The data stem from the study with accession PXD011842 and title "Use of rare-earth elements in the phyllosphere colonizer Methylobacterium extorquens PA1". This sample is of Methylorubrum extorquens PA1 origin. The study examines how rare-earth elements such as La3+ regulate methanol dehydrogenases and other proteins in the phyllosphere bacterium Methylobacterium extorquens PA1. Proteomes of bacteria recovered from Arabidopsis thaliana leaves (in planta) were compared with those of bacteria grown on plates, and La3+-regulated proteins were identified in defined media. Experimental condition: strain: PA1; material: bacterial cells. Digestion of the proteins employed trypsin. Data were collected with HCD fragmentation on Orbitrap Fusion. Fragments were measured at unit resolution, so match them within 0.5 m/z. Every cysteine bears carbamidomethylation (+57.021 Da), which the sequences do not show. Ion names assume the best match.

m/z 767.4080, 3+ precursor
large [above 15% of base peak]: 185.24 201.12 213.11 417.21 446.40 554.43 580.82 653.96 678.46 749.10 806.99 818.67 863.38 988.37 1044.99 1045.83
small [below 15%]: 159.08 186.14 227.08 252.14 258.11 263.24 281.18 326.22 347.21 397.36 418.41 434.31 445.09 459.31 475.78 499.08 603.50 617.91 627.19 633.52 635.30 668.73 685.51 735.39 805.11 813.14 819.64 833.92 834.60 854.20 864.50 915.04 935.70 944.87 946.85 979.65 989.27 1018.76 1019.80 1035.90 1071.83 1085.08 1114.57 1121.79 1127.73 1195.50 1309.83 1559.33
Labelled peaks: y2 +PF = 263.24, y4 +PG = 417.21, y7 +WSK = 818.67, y8 2+ +V = 459.31, y9 +T = 1018.76, y11 2+ +NH = 635.30, y13 2+ +QV = 749.10, y15 2+ +ID = 863.38, y16 2+ +Y = 944.87, y17 2+ +S = 988.37, y18 2+ +L = 1044.99, b2 +IV = 213.11, b3 +L = 326.22, y15-H2O 2+ = 854.20, y16-H2O 2+ = 935.70, b10-H2O = 1127.73, a2 = 185.24, immonium W = 159.08, y7 isotope = 819.64
Proposed sequence: IVLSYIDQVNHTVWSKPGPF
Probability correct: 99%
Elemental formula: C109H162N26O29
Calculated monoisotopic mass: 2299.2001 Da
Precursor error: +0.9 ppm
Explained intensity: 50%
Bond coverage: 11 of 19
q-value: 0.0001
Protein match: UDP-N-acetylglucosamine 2-epimerase (TK0001_1609, A0A2N9ALI2)
Observed mass: 2299.202 Da